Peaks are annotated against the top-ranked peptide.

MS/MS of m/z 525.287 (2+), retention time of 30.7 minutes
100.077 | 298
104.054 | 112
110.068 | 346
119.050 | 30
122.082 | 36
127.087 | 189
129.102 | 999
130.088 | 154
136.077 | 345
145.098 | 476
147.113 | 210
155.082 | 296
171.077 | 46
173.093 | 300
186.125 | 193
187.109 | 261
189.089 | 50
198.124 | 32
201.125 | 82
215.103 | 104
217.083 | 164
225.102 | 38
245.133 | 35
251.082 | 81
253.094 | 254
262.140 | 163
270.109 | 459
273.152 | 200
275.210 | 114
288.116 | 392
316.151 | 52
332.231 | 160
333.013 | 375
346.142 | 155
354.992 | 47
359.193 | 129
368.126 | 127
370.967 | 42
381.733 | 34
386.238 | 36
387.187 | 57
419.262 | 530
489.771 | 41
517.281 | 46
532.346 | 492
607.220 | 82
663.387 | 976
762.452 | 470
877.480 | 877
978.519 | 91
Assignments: 147.113 y1+, 275.210 y2+, 332.231 y3+, 419.262 y4+, 532.346 y5+, 663.387 y6+, 762.452 y7+, 381.733 y7++, 877.480 y8+, 978.519 y9+, 489.771 y9++, 173.093 b2+, 288.116 b3+, 387.187 b4+, 129.102 y1-H2O+, 130.088 y1-NH3+, 155.082 b2-H2O+, 270.109 b3-H2O+, 145.098 a2+, 359.193 a4+, 186.125 GK internal, 187.109 DV-CO internal, 189.089 TD-CO internal, 201.125 LS internal, 215.103 DV internal, 217.083 TD internal, 245.133 ML internal, 316.151 TDV internal, 346.142 DVM internal, 386.238 LSGK internal, 104.054 Imm-M
Top candidate: ATDVMLSGKK
How sure: firm, 99%
Alternatives: none found
Mods: none; Chemical formula: C44H80N12O15S; Calculated mass: 1048.5587 Da; Matched intensity: 75%; Backbone bonds with an ion: 9 of 9; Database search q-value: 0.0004; Organism: Paramecium tetraurelia; Order taken from the database: none

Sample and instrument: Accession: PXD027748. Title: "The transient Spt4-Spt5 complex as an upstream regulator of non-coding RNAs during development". Derived from Paramecium tetraurelia. The study examines the role of the Spt4-Spt5 elongation complex in germline non-coding transcription during meiosis in Paramecium tetraurelia. Cells expressing 3xFLAG-tagged Spt4mB or Spt5m, and control cells, were harvested at the start of the sexual cycle, and anti-FLAG pull-downs were analysed by mass spectrometry to identify interacting proteins. Experimental condition: material: whole-cell extract; time: beginning of sexual cycle (meiosis); medium: WGP medium, then starved; extract: anti-FLAG immunoprecipitate. Protein digestion was performed with trypsin. Instrument | Q Exactive.